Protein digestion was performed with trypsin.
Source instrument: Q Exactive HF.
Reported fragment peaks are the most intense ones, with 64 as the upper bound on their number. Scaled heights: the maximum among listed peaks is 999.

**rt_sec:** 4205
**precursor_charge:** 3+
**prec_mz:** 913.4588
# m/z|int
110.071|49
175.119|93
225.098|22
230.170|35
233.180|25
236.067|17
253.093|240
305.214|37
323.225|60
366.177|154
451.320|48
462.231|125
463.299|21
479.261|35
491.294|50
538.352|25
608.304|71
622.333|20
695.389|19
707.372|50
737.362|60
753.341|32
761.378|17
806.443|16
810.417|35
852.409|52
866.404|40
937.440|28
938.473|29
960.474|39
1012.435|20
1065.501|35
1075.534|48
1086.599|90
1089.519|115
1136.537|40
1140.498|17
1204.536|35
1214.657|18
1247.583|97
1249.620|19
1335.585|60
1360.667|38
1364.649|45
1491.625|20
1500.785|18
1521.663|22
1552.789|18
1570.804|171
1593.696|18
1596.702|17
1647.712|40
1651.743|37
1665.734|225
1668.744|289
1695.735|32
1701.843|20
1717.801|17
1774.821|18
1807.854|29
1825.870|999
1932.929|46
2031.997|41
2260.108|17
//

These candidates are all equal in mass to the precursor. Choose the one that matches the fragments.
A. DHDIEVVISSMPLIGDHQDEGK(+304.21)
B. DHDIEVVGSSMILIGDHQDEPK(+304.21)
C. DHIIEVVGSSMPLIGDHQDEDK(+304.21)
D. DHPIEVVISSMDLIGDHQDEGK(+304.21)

DHIIEVVGSSMPLIGDHQDEDK(+304.21), choice C. The matched b and y ions number 2 for A, 2 for B, 18 for C and 2 for D.

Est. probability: 99%
Annotated peaks: b2 = 253.093, y11 = 1570.804, b3 = 366.177, y8 = 1247.583, b5 = 608.304, b6 = 707.372, imm H = 110.071, y1 = 451.320, y6 = 1075.534, y15 = 1932.929, y16 = 2031.997, y9 = 1360.667, intact tag = 305.214, y4 = 810.417, b4 = 479.261, y5 = 938.473, a2 = 225.098, y12 = 1701.843, y3 = 695.389, y11-H2O = 1552.789, y18 = 2260.108, b7 = 806.443